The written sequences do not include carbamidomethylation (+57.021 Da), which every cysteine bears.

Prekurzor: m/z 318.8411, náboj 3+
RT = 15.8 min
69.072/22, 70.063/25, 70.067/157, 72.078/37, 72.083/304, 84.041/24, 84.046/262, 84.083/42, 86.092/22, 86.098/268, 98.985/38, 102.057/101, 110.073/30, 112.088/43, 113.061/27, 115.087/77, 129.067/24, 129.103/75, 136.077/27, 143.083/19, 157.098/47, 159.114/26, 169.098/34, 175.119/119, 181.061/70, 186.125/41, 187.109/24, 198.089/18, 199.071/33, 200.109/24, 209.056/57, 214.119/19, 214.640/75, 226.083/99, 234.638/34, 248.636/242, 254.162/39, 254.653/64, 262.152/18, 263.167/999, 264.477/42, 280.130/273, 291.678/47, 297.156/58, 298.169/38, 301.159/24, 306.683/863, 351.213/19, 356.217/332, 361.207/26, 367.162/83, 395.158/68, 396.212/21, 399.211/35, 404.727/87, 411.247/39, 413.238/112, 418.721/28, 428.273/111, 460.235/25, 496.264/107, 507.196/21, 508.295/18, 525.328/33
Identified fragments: y1 +R (175.12); y3 +PR (428.27); y3++ (214.64); y4 +P (525.33); y4++ (263.17); y5++ +S (306.68); y6++ +V (356.22); y7++ +N (413.24); y3-NH3 (411.25); y4-NH3 (508.30); y4-NH3++ (254.65); y5-NH3++ (298.17); y7-NH3++ (404.73); b2-H2O (226.08); a1 (102.06); internal-VS-CO (159.11); internal-VS-H2O (169.10); internal-NV-CO (186.13); internal-VS (187.11); internal-NV (214.12); internal-PR (254.16); internal-PPR (351.21); imm P (70.07); imm V (72.08); imm R-NH3 (112.09)
Top candidate: ENVSPPRR
ID confidence: near certain
Alternatives: none
Mass error: -2.9 ppm
Intensity explained: 61%
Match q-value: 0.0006
Source protein: Fibronectin (FN1, P02751)
Position in protein: 1903-1910
Specificity: one end was not made by the enzyme
Order taken from the database: P6-R7

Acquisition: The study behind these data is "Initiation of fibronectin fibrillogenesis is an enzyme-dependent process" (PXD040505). The biological material was derived from Homo sapiens. Protease for the digest: trypsin. The fragmentation method was HCD.